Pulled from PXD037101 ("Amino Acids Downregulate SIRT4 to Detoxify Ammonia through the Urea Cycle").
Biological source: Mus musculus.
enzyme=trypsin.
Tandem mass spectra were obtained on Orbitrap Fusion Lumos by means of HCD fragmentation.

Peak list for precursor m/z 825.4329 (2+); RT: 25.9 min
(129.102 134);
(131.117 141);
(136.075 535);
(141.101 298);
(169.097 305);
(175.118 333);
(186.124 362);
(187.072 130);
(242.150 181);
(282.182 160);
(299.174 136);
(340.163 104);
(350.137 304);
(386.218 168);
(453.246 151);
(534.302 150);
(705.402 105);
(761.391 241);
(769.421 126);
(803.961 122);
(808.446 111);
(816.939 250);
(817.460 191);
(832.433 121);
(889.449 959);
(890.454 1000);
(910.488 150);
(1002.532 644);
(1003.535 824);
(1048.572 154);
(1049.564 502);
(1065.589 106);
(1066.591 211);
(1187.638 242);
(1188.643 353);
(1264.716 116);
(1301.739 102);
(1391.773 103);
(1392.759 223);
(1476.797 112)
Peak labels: {"136.075": "imm. Y", "175.118": "y1", "187.072": "b2", "242.150": "int(IGA)", "350.137": "b3", "761.391": "y7", "832.433": "y8", "889.449": "y9", "890.454": "y9 iso1", "1002.532": "y10", "1187.638": "y11", "1188.643": "y11 iso1"}
Top hit: EGYLK(cam)IGASTQAAQR
Match probability: 0.90
Modified residues: carbamidomethylation on K5 | Monoisotopic mass: 1648.8533 Da | Error: -1.2 ppm | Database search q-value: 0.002 | Protein match: Carboxylesterase 1D (Ces1d, Q8VCT4) | Organism: Mus musculus | Order not fixed by the main ion series: E1-G2, S9-Q14